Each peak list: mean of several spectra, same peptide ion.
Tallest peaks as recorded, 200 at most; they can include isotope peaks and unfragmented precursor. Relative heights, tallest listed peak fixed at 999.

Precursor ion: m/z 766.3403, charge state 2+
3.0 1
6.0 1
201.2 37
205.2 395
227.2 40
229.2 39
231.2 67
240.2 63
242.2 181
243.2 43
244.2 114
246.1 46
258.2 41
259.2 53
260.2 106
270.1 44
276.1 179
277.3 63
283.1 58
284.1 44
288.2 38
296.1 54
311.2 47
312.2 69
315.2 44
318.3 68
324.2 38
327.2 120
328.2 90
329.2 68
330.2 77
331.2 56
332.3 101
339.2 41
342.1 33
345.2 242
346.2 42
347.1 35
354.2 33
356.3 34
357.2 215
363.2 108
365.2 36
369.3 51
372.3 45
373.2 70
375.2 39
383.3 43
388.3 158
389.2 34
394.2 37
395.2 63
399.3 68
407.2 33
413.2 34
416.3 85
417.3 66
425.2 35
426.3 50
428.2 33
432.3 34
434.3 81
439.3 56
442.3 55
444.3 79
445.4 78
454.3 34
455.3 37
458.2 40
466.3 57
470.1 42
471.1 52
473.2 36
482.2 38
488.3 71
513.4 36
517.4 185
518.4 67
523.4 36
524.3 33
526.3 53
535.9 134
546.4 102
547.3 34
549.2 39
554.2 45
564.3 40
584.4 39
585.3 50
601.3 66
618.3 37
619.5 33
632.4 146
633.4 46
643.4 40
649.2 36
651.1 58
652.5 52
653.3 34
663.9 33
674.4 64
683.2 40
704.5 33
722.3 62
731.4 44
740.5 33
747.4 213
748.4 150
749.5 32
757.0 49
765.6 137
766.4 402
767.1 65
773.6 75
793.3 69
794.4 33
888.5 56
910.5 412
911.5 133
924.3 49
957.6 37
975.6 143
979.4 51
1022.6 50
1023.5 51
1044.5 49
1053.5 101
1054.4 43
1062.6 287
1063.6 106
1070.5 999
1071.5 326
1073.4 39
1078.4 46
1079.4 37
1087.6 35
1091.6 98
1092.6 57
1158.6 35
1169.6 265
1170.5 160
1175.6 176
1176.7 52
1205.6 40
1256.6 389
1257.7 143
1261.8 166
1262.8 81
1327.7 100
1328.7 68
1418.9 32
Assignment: GFASVC(+57.02)YDDEGAIK
Conf.: 0.99
Modifications: carbamidomethylation on C6
Calculated mass: 1530.6661 Da
Intensity explained: 43%
Bonds covered: 10 of 13
Protein: HTH-type transcriptional regulator TreR (treR, P36673)
Location: 151-164
Species: Escherichia coli
Order not fixed by the main ion series: G1-F2, G11-A12, I13-K14
Interpreted peaks:
b(2)	205.2
y(2)-H2O	242.2
b(3)-H2O	258.2
y(2)	260.2
b(3)	276.1
b(4)-H2O	345.2
b(4)	363.2
y(4)	388.3
y(4) isotope	389.2
a(5)	434.3
b(5)-H2O	444.3
y(5)	517.4
y(5) isotope	518.4
y(9)²⁺	535.9
y(6)	632.4
y(6) isotope	633.4
y(7)	747.4
y(8)	910.5
y(8) isotope	911.5
y(9)-NH3	1053.5
y(9)-NH3 isotope	1054.4
y(9)	1070.5
y(9) isotope	1071.5
y(10)	1169.6
y(10) isotope	1170.5
y(11)	1256.6
y(11) isotope	1257.7
y(12)	1327.7
y(12) isotope	1328.7

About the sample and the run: The sample originates from Escherichia coli. Note that fragmentation was by HCD. The fragment scans are low resolution (about ±0.5 m/z).